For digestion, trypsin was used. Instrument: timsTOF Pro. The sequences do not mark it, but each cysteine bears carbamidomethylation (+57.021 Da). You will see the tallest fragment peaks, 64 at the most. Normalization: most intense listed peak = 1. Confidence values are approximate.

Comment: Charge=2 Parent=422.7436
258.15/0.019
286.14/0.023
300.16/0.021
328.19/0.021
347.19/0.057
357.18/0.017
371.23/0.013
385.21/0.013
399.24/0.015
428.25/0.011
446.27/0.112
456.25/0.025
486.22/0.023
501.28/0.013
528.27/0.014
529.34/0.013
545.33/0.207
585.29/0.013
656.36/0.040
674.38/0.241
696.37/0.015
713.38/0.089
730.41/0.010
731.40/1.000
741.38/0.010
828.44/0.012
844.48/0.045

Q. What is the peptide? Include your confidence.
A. LGQ(+0.98)VVAEK (prob. 99%)

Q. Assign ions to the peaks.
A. {"258.15": "y2-H2O", "286.14": "int GQ(+0.98)V", "300.16": "b3", "328.19": "int Q(+0.98)VV", "347.19": "y3", "385.21": "int GQ(+0.98)VV", "428.25": "y4-H2O", "446.27": "y4", "545.33": "y5", "656.36": "y6-H2O", "674.38": "y6", "731.40": "y7", "844.48": "p"}

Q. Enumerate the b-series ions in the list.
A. b3.